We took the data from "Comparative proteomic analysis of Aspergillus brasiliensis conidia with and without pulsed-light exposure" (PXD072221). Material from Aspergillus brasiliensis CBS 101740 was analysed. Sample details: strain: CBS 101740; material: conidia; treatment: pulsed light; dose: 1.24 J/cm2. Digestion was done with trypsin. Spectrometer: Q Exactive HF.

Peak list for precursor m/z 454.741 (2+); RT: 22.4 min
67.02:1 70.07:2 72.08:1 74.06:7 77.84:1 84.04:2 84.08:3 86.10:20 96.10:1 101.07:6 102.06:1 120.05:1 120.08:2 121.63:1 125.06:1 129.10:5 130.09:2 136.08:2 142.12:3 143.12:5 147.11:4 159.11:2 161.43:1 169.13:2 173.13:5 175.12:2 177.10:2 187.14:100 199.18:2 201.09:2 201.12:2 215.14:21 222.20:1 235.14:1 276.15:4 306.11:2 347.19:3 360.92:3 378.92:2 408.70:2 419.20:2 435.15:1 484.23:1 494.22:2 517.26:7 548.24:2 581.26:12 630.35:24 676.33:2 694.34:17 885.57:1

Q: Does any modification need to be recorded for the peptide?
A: Yes, report oxidation on M5.

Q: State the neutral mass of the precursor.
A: Neutral mass = 2 × (m/z − 1.00728) = 907.467 Da.

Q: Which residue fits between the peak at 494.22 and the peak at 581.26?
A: Gap of 87.04 observed, consistent with residue mass 87.03 for serine (S).

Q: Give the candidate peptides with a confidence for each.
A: TLLSM(+15.99)AEK (99%)

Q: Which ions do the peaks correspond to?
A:
  74.06 a1
  84.04 immonium E-H2O
  84.08 immonium K-NH3
  86.10 immonium L/I
  102.06 immonium E
  129.10 y1-H2O
  130.09 y1-NH3
  147.11 y1
  173.13 internal LS-CO
  187.14 a2
  201.09 internal AE
  201.12 internal LS
  215.14 b2
  276.15 y2
  306.11 internal SM(+15.99)A
  347.19 y3
  419.20 internal LSM(+15.99)A
  435.15 internal SM(+15.99)AE
  494.22 y4
  517.26 y5-CH4SO
  581.26 y5
  630.35 y6-CH4SO
  676.33 y6-H2O
  694.34 y6

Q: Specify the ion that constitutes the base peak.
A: m/z 187.14 is a2: the first 2 residues (TL), charge 1+, minus CO.

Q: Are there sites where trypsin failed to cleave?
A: The peptide contains none.

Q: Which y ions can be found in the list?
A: y1, y2, y3, y4, y5 and y6.